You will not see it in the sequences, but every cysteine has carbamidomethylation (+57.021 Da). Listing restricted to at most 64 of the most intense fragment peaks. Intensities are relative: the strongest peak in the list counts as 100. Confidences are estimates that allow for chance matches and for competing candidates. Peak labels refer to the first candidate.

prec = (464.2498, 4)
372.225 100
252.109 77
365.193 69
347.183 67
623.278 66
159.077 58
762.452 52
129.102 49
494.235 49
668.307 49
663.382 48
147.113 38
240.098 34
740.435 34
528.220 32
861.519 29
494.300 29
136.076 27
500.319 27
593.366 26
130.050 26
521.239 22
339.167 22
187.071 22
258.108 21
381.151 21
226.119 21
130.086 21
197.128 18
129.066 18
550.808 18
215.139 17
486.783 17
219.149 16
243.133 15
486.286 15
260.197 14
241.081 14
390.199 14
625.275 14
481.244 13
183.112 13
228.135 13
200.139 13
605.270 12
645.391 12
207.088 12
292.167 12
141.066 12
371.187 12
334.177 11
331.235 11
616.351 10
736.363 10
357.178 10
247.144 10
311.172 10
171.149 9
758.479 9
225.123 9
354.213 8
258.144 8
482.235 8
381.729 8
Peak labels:
129.102 y(1)-H2O
130.086 y(1)-NH3
136.076 imm Y
147.113 y(1)
200.139 NL-CO internal
215.139 LE-CO internal
225.123 LE-H2O internal
226.119 PQ internal
228.135 NL internal
240.098 EQ-H2O internal
243.133 LE internal
252.109 b(2)
258.108 EQ internal
258.144 y(2)-NH3
292.167 YK internal
339.167 NLE-H2O internal
347.183 b(3)-H2O
354.213 y(3)-H2O
357.178 NLE internal
365.193 b(3)
372.225 y(3)
381.729 y(6)(2+)
486.783 y(8)-NH3(2+)
494.235 b(4)
500.319 y(4)
550.808 y(9)-H2O(2+)
605.270 b(5)-H2O
616.351 y(10)(2+)
623.278 b(5)
663.382 y(5)
736.363 b(6)
762.452 y(6)
861.519 y(7)
Ranking:
  HNLEELEQVVYKPQK (0.99)
PTMs: none
Formula: C83H132N22O26
Matched intensity: 63%
Backbone bonds with an ion: 11 of 14
Observed mass: 1852.970 Da
Stretches of unproven order: H1-N2, E7-Q8, P13-Q14

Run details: Organism: Homo sapiens. Recorded for this sample: material: high-grade serous ovarian tumour tissue; clinical group: high-grade serous ovarian cancer. The peptides come from proteins digested with trypsin. Frag. method: HCD.